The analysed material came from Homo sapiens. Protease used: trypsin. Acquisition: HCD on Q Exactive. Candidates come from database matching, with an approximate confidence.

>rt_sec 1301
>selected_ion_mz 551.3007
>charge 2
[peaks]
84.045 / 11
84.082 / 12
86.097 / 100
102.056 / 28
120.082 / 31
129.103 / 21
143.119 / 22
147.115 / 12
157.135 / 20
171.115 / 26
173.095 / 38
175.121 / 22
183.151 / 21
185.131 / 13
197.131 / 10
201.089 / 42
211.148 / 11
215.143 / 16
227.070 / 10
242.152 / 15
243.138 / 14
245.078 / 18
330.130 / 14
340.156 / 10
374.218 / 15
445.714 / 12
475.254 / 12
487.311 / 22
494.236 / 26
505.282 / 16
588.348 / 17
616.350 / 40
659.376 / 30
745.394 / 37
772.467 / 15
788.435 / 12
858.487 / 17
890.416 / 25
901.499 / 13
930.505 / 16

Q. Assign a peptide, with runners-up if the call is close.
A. AEELALEQAK
Certainty: 0.99

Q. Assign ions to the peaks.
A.
84.05 imm E-H2O
84.08 imm K-NH3
86.10 imm L/I
102.06 imm E
129.10 y1-H2O
147.12 y1
173.10 a2
201.09 b2
330.13 b3
475.25 y4
588.35 y5
659.38 y6
772.47 y7
901.50 y8